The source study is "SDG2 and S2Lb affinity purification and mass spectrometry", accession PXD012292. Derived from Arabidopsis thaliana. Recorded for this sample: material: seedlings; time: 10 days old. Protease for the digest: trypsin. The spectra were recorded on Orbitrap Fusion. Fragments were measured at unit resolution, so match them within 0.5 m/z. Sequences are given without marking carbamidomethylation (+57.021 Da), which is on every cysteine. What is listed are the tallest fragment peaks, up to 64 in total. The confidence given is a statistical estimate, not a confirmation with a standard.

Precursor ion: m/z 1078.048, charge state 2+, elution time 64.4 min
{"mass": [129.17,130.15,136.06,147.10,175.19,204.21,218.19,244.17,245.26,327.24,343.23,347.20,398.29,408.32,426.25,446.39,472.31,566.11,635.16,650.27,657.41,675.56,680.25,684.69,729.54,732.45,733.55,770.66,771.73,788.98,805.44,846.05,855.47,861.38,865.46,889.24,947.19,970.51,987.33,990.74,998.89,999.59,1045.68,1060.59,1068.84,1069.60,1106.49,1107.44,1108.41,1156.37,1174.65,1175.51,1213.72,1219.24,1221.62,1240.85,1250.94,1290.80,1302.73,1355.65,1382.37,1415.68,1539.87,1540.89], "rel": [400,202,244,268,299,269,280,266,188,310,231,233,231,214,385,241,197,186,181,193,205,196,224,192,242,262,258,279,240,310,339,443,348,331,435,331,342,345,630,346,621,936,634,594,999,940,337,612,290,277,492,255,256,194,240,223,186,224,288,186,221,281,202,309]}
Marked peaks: y1-18 = 129.17, y1 = 147.10, y2 = 218.19, b4 = 327.24, y3 = 347.20, a5 = 398.29, b5-18 = 408.32, b5 = 426.25, y4 = 446.39, y6-18 = 657.41, y6 = 675.56, y7 = 732.45, b17^2 = 855.47, y8 = 861.38, y16^2 = 865.46, y10 = 1045.68, p-18^2 = 1068.84, y11 = 1174.65, y11 iso1 = 1175.51, y12 = 1302.73, y13 = 1415.68
Putative peptide: GTPAVANEIKEALEGNDVEAK
Est. probability: 0.99
Modified residues: none
Monoisotopic mass: 2154.0804 Da
Bonds covered: 13 of 20
Order not shown by the fragments: G1-A4, A6-E8, A12-L13, N16-D17